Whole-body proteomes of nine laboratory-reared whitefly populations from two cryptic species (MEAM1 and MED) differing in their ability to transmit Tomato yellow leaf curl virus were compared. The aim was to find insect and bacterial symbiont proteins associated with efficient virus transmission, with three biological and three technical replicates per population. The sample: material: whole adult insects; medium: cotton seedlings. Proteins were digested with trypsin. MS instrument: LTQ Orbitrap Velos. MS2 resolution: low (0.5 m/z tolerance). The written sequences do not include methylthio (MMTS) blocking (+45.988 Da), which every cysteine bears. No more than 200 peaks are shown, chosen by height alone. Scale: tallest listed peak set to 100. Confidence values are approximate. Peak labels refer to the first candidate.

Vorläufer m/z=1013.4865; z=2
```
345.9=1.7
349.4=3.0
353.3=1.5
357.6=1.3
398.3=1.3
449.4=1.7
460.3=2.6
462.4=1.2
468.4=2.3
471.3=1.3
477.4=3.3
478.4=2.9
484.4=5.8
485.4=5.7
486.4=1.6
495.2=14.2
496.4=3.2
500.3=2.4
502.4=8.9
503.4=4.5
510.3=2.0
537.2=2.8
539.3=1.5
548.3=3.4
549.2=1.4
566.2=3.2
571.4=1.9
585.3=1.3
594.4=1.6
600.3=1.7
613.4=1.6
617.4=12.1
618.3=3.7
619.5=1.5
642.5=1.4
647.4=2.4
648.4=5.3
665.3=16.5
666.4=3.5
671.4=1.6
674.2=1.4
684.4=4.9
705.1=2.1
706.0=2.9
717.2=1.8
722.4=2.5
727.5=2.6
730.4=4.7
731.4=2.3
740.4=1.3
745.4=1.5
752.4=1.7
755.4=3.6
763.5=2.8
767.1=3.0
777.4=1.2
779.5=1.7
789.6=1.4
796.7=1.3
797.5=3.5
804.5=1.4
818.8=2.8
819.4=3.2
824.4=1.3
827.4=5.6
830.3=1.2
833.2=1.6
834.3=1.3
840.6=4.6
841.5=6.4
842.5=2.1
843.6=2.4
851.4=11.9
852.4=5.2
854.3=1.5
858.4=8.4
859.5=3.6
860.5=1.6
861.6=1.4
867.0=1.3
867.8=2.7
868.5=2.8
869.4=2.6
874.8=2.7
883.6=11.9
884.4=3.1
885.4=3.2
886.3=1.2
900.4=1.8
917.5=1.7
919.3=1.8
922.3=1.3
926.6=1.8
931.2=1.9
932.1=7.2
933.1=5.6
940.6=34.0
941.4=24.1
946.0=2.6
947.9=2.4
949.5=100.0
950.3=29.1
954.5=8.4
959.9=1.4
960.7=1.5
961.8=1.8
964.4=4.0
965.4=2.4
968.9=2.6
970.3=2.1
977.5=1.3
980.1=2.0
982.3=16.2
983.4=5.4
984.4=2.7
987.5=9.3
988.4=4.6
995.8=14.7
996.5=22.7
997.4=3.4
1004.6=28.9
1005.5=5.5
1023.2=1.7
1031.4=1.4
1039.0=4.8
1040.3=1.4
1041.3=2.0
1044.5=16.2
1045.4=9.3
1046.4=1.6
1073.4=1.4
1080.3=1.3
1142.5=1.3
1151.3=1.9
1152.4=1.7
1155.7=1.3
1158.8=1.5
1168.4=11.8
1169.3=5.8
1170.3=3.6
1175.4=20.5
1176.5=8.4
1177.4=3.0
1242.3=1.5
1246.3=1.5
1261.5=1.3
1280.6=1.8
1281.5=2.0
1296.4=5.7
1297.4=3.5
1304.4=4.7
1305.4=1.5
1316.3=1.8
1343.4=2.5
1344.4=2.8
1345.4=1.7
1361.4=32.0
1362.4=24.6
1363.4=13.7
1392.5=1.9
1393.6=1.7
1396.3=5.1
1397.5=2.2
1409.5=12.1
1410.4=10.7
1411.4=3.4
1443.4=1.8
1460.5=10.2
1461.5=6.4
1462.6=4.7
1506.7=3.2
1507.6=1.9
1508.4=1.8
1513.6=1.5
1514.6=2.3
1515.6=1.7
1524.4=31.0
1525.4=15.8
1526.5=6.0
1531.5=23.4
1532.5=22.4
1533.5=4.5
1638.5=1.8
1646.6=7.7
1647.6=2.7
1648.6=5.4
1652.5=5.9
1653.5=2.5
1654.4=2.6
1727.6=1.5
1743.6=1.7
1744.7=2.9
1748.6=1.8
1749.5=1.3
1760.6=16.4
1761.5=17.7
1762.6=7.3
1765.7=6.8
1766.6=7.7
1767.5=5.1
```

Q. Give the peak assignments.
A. 502.4 y4+; 617.4 y5+ +D; 730.4 y6+ +I; 858.4 y7+ +Q; 987.5 y8+ +E; 1044.5 y9+ +G; 1175.4 y10+ +M; 1304.4 y11+ +E; 1361.4 y12+ +G; 1460.5 y13+ +V; 1531.5 y14+ +A; 1646.6 y15+ +D; 1760.6 y16+ +N; 949.5 y17++ +H; 495.2 b4+; 566.2 b5+ +A; 665.3 b6+ +V; 722.4 b7+ +G; 851.4 b8+ +E; 982.3 b9+ +M; 1168.4 b11+ +GE; 1296.4 b12+ +Q; 1409.5 b13+ +I; 1524.4 b14+ +D; 1652.5 b15+ +Q; 1765.7 b16+ +L; 883.6 b16++; 1343.4 y12-H2O+; 1514.6 y14-NH3+; 548.3 b5-H2O+; 705.1 b7-NH3+; 964.4 b9-H2O+; 940.6 b17++ or y17-H2O++; 1004.6 p-H2O++; 496.4 b4+ isotope; 618.3 y5+ isotope; 666.4 b6+ isotope; 731.4 y6+ isotope; 852.4 b8+ isotope; 859.5 y7+ isotope; 983.4 b9+ isotope; 988.4 y8+ isotope; 1045.4 y9+ isotope; 1169.3 b11+ isotope; 1176.5 y10+ isotope; 1297.4 b12+ isotope; 1305.4 y11+ isotope; 1362.4 y12+ isotope; 1410.4 b13+ isotope; 1461.5 y13+ isotope; 1515.6 y14-NH3+ isotope; 1525.4 b14+ isotope; 1532.5 y14+ isotope; 1647.6 y15+ isotope; 1653.5 b15+ isotope; 1761.5 y16+ isotope; 1766.6 b16+ isotope

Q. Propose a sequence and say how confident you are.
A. KHNDAVGEMGEQIDQLNK
ID confidence: high, 99%
Other candidates: nothing close

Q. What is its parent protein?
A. Myosin heavy chain, muscle (BEMITA_LOCUS1370, A0A9P0A0Z4), residues 1197 to 1214.